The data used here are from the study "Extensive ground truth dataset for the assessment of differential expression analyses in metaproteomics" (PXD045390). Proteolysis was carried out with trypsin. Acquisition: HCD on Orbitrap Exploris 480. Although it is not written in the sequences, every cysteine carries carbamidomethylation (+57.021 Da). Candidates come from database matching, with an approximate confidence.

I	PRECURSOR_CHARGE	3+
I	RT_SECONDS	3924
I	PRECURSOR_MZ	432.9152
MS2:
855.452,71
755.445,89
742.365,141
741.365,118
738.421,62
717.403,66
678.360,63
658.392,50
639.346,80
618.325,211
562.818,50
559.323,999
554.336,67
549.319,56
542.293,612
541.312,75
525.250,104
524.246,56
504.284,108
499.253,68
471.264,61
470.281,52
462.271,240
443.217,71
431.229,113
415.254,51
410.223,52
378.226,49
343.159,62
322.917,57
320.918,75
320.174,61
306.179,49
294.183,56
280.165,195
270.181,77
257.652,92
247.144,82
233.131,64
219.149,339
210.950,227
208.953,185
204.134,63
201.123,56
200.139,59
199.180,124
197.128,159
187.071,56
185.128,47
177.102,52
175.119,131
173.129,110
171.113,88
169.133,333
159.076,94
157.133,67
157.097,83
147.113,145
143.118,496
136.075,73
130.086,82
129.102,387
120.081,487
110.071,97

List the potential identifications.
AKADGVPVPPAFK
Estimated probability: 99%
Alternative assignments: nothing close

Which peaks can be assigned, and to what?
- 120.081: F immonium
- 129.102: y1-H2O
- 130.086: y1-NH3
- 147.113: y1
- 200.139: b2
- 280.165: y5^2
- 294.183: y2
- 320.174: b7^2
- 343.159: ADGV internal
- 378.226: y7^2
- 462.271: y4
- 542.293: b6
- 559.323: y5
- 639.346: b7
- 658.392: y6
- 738.421: b8
- 755.445: y7

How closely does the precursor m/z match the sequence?
That is an error of 0.0 ppm, since the calculated m/z is 432.9152.